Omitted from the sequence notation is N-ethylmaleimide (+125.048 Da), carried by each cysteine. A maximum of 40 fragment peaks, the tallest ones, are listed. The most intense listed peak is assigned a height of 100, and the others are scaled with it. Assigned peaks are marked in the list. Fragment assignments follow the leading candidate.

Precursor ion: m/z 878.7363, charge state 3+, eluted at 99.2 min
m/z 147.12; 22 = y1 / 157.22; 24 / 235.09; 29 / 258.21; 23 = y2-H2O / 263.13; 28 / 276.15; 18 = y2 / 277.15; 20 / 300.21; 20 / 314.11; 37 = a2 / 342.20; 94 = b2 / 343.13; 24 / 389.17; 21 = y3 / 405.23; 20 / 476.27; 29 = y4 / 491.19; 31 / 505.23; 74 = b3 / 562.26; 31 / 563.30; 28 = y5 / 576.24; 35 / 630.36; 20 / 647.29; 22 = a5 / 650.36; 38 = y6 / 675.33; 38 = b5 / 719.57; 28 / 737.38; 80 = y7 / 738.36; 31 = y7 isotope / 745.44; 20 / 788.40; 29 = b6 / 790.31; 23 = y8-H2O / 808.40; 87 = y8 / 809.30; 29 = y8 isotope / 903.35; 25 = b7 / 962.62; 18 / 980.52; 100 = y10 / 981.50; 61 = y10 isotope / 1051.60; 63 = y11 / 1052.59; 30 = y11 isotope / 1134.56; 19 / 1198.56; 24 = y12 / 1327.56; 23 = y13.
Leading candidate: LCYVALDFEQEM[+15.9949]ATAASSSSLEK
Assignment confidence: 99%
Mods: oxidation on M12
Molecular formula: C113H176N26O42S2
Explained intensity: 74%
Backbone bonds with an ion: 17 of 22
Residues the ladder does not order: L1-C2, V4-A5, F8-Q10, T14-A15

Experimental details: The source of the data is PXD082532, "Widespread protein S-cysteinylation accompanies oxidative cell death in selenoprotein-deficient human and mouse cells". Species listed for the study: Homo sapiens and Mus musculus. The sample: extract: in-gel tryptic digest. Digestion: trypsin. These are HCD spectra acquired on Orbitrap Fusion Lumos. Fragment m/z values are accurate only to about 0.5.